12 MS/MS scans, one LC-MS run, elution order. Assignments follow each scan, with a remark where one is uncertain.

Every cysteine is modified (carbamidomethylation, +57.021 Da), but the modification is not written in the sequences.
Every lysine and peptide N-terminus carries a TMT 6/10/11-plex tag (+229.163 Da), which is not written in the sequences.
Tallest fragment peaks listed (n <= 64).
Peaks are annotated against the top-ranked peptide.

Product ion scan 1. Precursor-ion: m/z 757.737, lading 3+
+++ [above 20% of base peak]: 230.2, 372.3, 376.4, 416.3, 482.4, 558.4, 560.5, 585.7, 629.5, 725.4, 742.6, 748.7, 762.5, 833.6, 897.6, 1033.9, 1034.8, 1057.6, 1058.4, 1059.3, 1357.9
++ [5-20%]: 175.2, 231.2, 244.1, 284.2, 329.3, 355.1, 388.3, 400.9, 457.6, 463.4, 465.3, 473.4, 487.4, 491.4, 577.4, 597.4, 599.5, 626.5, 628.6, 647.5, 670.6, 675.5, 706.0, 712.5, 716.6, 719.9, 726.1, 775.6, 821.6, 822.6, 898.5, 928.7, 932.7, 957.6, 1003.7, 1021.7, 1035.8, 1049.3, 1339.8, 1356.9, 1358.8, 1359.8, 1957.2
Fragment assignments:
ion	m/z
y1	376.4
a2	388.3
b2	416.3
y2	463.4
b3	487.4
b4	558.4
y3	560.5
b10(2+)	599.5
b5	629.5
y4	647.5
b12(2+) or y12-18(2+)	670.6
b13(2+)	719.9
y13-18(2+)	748.7
y5	762.5
y6	833.6
b7-17	897.6
b7-17+i	898.5
y17(2+)	928.7
y7	932.7
y8	1003.7
b12	1339.8
y12	1357.9
y12+i	1358.8
Interpretation: GEAAAERPGEAAVAS[+27.9949]SPSK (confidence 45%); else GEAAAERPGEAAVASS[+27.9949]PSK (confidence 40%)
The doubt is over which residue is modified.

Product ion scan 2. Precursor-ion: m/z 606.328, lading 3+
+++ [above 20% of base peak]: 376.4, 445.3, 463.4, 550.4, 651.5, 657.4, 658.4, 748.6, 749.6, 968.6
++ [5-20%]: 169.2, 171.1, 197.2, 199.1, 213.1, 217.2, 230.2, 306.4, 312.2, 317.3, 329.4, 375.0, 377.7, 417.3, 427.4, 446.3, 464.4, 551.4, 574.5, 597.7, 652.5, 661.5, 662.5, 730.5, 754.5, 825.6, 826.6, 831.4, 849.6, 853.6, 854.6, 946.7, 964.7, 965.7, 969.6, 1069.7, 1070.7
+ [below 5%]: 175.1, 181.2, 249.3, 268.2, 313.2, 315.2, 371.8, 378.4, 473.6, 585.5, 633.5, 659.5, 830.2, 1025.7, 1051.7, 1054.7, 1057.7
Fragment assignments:
ion	m/z
b1	317.3
y5(2+)	375.0
y1	376.4
a2	417.3
b2	445.3
b2+i	446.3
y2	463.4
y2+i	464.4
y3	550.4
y3+i	551.4
y4-18	633.5
y4	651.5
y4+i	652.5
b4	657.4
b4+i	658.4
y5-18	730.5
y5	748.6
y5+i	749.6
b5	754.5
y6	849.6
b6	853.6
b6+i	854.6
y7	964.7
y7+i	965.7
b7	968.6
b7+i	969.6
b8	1069.7
b8+i	1070.7
Interpretation: SQPDPVDTPTSSK (confidence 99%)

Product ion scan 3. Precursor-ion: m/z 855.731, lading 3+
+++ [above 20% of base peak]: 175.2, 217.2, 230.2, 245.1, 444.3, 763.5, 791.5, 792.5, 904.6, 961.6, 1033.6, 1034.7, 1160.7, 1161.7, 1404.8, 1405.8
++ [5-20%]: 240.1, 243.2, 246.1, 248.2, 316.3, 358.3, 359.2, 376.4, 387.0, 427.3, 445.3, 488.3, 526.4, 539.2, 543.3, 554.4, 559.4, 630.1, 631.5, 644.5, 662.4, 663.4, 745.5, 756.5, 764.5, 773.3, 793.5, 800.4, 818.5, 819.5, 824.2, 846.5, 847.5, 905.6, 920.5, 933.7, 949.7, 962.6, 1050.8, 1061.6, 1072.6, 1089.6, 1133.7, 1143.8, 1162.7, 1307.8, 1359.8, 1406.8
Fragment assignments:
ion	m/z
y1	175.2
b1	359.2
y4-17	427.3
y4	444.3
y4+i	445.3
b2	488.3
y5-17	526.4
y5	543.3
b9(2+)	630.1
b4-18	644.5
b4	662.4
y7	745.5
a5	763.5
b5	791.5
b5+i	792.5
y8	846.5
y8+i	847.5
b6	904.6
b6+i	905.6
y9	961.6
y9+i	962.6
b7	1033.6
b7+i	1034.7
b17(2+)	1061.6
y10-17	1072.6
y10	1089.6
a8	1133.7
y11	1160.7
b8	1161.7
b8+i	1162.7
y12	1307.8
y13	1404.8
Interpretation: EESSELEQPFAQDTS[+27.9949]SVGPDR (confidence 65%); else EESSELEQPFAQDTSS[+27.9949]VGPDR (confidence 25%)
The doubt is over which residue is modified.

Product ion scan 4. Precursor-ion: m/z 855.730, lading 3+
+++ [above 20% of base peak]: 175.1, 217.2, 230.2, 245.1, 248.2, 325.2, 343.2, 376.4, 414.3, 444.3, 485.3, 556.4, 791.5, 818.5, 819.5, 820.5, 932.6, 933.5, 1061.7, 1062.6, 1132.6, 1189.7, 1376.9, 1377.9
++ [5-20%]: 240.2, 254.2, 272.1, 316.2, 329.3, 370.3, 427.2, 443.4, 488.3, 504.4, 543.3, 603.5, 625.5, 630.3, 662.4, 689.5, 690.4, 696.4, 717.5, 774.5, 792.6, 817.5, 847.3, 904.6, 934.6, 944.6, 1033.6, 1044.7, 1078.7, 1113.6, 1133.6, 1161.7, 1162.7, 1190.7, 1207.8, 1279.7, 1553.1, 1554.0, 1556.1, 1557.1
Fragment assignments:
ion	m/z
y3-17	370.3
y4-17	427.2
y4	444.3
b2	488.3
y5	543.3
b3	603.5
y6	630.3
b4	690.4
y7	717.5
y8	818.5
b5	819.5
b5+i	820.5
a6	904.6
b6	932.6
y9	933.5
y9+i	934.6
a7	1033.6
y10 or b7	1061.7
y11	1132.6
y11+i	1133.6
b8	1189.7
b8+i	1190.7
y12	1279.7
y13	1376.9
y13+i	1377.9
Interpretation: EES[+27.9949]SELEQPFAQDTSSVGPDR (confidence 70%); else EESS[+27.9949]ELEQPFAQDTSSVGPDR (confidence 15%)
The doubt is over which residue is modified.

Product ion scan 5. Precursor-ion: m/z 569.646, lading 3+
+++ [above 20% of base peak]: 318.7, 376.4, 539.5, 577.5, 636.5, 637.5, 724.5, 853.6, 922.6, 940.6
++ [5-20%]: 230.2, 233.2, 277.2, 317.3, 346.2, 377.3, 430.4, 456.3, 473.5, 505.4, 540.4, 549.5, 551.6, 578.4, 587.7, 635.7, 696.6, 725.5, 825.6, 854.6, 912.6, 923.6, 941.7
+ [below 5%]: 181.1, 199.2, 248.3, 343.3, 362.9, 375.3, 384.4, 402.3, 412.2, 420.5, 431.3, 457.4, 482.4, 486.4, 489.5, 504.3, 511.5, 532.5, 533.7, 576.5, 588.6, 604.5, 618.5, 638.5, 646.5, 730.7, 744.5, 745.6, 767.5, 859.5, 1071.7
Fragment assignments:
ion	m/z
b1	317.3
y3(2+)	318.7
y1	376.4
y1+i	377.3
y4(2+)	384.4
a2	402.3
b2	430.4
b2+i	431.3
y2	539.5
y2+i	540.4
a3	549.5
b3	577.5
b3+i	578.4
y3-18	618.5
y3	636.5
y3+i	637.5
b4	724.5
b4+i	725.5
y4	767.5
b5	853.6
b6-18	922.6
b6-18+i	923.6
b6	940.6
b6+i	941.7
b7	1071.7
Interpretation: SIFFESMPYK (confidence 99%)

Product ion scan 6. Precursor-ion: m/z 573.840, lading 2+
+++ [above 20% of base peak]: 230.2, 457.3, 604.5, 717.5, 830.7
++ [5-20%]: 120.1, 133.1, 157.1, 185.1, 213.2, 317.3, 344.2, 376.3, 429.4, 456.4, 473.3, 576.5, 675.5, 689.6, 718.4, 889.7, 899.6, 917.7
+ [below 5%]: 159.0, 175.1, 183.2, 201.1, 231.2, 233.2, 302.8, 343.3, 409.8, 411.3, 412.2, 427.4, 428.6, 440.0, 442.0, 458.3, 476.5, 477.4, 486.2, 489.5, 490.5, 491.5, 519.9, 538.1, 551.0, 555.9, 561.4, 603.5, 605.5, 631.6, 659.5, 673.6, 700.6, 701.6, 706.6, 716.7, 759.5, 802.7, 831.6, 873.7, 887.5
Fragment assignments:
ion	m/z
imm(F)	120.1
y1	133.1
y2-17	213.2
y2	230.2
y3	317.3
b1	344.2
a2	429.4
b2	457.3
b2+i	458.3
a3	576.5
b3	604.5
b3+i	605.5
a4	689.6
b4	717.5
b4+i	718.4
a5	802.7
b5	830.7
b5+i	831.6
b6-18	899.6
b6	917.7
Interpretation: NIFLLSPN (confidence 99%)

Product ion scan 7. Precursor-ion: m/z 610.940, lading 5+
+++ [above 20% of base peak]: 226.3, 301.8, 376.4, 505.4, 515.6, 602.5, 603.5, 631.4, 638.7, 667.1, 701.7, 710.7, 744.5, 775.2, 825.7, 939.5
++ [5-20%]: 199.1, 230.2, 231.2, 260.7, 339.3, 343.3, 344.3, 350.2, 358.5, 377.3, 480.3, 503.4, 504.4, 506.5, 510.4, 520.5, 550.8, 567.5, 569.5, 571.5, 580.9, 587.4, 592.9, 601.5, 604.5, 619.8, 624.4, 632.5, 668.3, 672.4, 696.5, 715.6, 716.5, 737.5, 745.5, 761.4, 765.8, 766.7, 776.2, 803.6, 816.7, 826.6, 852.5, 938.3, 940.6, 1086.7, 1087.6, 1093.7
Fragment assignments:
ion	m/z
y3(2+)	301.8
y1	376.4
y1+i	377.3
y2	505.4
y2+i	506.5
b5(2+)	515.6
b6(2+)	580.9
b1	587.4
y3	602.5
y3+i	603.5
b7(2+)	638.7
b8(2+)	667.1
b9(2+)	710.7
y4	715.6
b10(2+)	775.2
b11(2+)	825.7
b13(2+)	938.3
Interpretation: KIEEAMDGSETPQLFTVLPEK at M+1 (confidence 85%); else KIEEAMDGSETPQ[+0.9840]LFTVLPEK (confidence 5%)
Deamidation and a 13C precursor both add about 1 Da.

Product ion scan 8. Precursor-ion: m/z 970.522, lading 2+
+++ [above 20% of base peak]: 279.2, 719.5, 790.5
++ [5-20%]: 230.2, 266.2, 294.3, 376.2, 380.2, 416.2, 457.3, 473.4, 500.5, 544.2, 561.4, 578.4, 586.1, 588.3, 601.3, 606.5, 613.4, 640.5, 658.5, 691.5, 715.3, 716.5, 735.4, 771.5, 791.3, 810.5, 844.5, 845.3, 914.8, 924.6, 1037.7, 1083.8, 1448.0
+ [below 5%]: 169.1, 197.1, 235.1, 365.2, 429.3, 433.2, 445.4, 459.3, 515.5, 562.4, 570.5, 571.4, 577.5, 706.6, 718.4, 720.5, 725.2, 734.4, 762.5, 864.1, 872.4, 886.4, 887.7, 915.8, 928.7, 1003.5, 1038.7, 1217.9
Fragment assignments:
ion	m/z
y2	279.2
y3	380.2
b3	459.3
a4	578.4
b4-18	588.3
b4	606.5
a5	691.5
b5	719.5
b5+i	720.5
a6	762.5
b6	790.5
b7	887.7
b9	1083.8
b12	1448.0
Interpretation: AGTFIAPPVYSNITPY (confidence 99%)

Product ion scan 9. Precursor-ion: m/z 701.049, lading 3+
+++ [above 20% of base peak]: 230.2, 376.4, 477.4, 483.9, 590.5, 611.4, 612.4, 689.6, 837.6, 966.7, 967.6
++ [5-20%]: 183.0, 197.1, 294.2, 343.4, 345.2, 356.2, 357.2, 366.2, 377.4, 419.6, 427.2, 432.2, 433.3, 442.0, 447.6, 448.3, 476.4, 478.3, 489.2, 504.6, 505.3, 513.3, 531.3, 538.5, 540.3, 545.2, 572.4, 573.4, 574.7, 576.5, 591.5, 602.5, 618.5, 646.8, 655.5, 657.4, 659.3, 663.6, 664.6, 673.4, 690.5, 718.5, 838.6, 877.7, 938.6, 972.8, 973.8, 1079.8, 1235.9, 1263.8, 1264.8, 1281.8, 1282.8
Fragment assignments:
ion	m/z
y1	376.4
y1+i	377.4
b2	448.3
y2	477.4
y2+i	478.3
b6(2+)	483.9
b7(2+)	540.3
y3-18	572.4
y3	590.5
y3+i	591.5
b3	611.4
b3+i	612.4
y4	689.6
b5	837.6
b5+i	838.6
a6	938.6
b6	966.7
b6+i	967.6
b7	1079.8
b9-18	1263.8
b9	1281.8
b9+i	1282.8
Interpretation: AFYPEEISS[+27.9949]MVLTK (confidence 45%); else AFYPEEIS[+27.9949]SMVLTK (confidence 40%)
The doubt is over which residue is modified.

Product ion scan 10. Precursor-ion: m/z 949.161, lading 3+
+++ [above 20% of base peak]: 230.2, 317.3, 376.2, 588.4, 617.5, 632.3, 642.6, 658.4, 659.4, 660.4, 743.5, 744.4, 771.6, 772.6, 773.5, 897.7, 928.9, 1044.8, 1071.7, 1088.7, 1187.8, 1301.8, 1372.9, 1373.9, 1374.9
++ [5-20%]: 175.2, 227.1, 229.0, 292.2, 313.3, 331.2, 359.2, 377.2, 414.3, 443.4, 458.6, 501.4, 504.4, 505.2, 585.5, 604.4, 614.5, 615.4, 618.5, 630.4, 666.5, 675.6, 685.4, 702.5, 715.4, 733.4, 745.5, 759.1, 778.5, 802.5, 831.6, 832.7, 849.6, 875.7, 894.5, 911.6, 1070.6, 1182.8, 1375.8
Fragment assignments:
ion	m/z
y1	175.2
y3	317.3
a3	501.4
y6	614.5
b4	642.6
b5	743.5
b5+i	744.4
b7	897.7
y9-17	911.6
b8	1044.8
y10-17	1071.7
y10	1088.7
y11	1187.8
y12	1301.8
y13	1372.9
y13+i	1373.9
b12	1374.9
b12+i	1375.8
Interpretation: LAS[+27.9949]LTPGFSGADVANVCNEAALIAAR (confidence 70%); else LASLT[+27.9949]PGFSGADVANVCNEAALIAAR (confidence 5%)
The doubt is over which residue is modified.

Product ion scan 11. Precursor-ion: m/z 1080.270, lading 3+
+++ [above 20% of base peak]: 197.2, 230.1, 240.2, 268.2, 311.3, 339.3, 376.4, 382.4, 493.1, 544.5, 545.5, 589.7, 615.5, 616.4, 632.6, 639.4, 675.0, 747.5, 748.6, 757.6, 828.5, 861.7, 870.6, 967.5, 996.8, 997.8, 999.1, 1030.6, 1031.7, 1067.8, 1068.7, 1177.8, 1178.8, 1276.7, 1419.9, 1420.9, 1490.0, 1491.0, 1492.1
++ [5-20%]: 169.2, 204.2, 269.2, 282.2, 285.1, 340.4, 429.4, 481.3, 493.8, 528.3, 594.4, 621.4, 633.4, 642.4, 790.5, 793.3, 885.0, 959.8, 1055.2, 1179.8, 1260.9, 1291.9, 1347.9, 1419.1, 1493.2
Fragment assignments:
ion	m/z
y1	376.4
y2-18	429.4
y3	544.5
y3+i	545.5
y4	615.5
b4	632.6
b5	747.5
b5+i	748.6
y6	757.6
y7	828.5
y9	996.8
b8	1030.6
y10	1067.8
y10+i	1068.7
b9	1177.8
b10	1276.7
b11	1347.9
b13	1490.0
b13+i	1491.0
Interpretation: AFLADPS[+27.9949]AFVAAAPVAAATTAAPAAAAAPAK (confidence 85%)

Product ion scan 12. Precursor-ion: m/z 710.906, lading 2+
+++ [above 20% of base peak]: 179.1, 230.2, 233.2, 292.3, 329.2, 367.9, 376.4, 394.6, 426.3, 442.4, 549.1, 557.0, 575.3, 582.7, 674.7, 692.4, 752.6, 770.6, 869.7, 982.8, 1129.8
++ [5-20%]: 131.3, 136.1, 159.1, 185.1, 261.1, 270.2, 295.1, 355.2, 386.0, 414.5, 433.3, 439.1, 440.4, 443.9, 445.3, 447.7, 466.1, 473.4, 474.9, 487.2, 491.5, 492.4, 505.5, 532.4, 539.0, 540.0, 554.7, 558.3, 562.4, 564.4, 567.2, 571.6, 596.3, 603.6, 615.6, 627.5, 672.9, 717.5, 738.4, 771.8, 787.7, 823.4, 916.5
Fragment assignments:
ion	m/z
y1	179.1
y2	292.3
b1	329.2
a2	414.5
y3	439.1
b2	442.4
b4	596.3
y6	738.4
b6-18	752.6
b6	770.6
b6+i	771.8
b7	869.7
b8	982.8
b9	1129.8
Interpretation: VLPGSSVLFLC (confidence 99%)

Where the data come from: The sample was prepared from Homo sapiens. Cleaved with trypsin. Instrument: Orbitrap Fusion; fragmentation: HCD. Fragments were measured at unit resolution, so match them within 0.5 m/z.